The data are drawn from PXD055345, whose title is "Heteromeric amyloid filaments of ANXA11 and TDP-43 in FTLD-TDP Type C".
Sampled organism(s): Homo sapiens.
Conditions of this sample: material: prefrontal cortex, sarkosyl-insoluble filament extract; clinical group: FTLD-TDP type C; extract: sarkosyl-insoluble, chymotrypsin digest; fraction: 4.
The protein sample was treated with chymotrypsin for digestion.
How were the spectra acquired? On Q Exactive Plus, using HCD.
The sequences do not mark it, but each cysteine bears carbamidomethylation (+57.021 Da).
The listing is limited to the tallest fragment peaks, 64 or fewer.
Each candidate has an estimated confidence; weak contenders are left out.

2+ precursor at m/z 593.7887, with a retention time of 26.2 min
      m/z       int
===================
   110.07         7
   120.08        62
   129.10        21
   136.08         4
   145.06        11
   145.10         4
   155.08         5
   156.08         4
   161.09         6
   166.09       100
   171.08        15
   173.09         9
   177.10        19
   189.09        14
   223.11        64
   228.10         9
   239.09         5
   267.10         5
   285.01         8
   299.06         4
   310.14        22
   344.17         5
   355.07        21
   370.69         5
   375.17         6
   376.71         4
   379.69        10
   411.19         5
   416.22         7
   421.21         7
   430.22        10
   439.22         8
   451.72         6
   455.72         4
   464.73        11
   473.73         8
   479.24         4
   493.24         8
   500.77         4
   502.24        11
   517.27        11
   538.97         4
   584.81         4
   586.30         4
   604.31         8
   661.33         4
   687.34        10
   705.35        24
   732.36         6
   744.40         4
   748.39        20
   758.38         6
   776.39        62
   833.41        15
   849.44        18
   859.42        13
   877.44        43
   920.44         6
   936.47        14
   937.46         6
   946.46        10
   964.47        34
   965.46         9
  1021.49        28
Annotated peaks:
166.09 → y1
223.11 → y2
310.14 → y3
411.19 → y4
189.09 → b2
416.22 → b4
517.27 → b5
604.31 → b6
705.35 → b7
776.39 → b8
877.44 → b9
439.22 → b9²⁺
964.47 → b10
1021.49 → b11
171.08 → b2-H2O
586.30 → b6-H2O
687.34 → b7-H2O
344.17 → b7-H2O²⁺
758.38 → b8-H2O
379.69 → b8-H2O²⁺
859.42 → b9-H2O
430.22 → b9-H2O²⁺
946.46 → b10-H2O
473.73 → b10-H2O²⁺
502.24 → b11-H2O²⁺
161.09 → a2
748.39 → a8
849.44 → a9
936.47 → a10
145.06 → SG internal
145.10 → AT-CO internal
155.08 → AT-H2O internal
173.09 → AT internal
120.08 → immonium F
What it could be: {"TSRATSTATSGF": "99%"}
Chemical formula: C48H79N15O20 | Matched intensity: 75% | Bonds covered: 9 of 11 | From protein: Peroxisomal multifunctional enzyme type 2 (HSD17B4, P51659) | Location: 313-324 | Measured neutral mass: 1185.563 Da | Cleavage: one end was not made by the enzyme | Residues the ladder does not order: T1-S2, R3-A4